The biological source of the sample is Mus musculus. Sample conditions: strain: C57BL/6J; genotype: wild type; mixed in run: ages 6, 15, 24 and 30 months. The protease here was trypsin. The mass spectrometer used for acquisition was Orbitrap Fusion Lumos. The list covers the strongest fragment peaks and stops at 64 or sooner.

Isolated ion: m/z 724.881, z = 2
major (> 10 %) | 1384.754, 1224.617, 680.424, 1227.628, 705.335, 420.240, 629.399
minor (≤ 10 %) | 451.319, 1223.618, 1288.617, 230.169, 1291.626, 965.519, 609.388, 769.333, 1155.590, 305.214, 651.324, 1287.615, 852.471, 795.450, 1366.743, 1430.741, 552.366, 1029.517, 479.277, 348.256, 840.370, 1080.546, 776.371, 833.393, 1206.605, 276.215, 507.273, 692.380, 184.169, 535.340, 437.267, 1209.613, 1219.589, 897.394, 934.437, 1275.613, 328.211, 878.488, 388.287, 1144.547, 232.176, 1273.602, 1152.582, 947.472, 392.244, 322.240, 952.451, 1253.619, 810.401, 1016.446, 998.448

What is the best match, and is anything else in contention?
(tmtpro)-DSM(ox)DAGTK(tmtpro)
Confidence in the match: 99%

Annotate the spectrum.
451.319 = y1+, 552.366 = y2+, 609.388 = y3+, 680.424 = y4+, 795.450 = y5+, 1029.517 = y7+, 420.240 = b1+, 507.273 = b2+, 769.333 = b4+, 840.370 = b5+, 897.394 = b6+, 998.448 = b7+, 535.340 = y2-NH3+, 878.488 = y6-CH4SO+, 965.519 = y7-CH4SO+, 705.335 = b4-CH4SO+, 776.371 = b5-CH4SO+, 833.393 = b6-CH4SO+, 934.437 = b7-CH4SO+, 392.244 = a1+, 479.277 = a2+, 305.214 = whole tag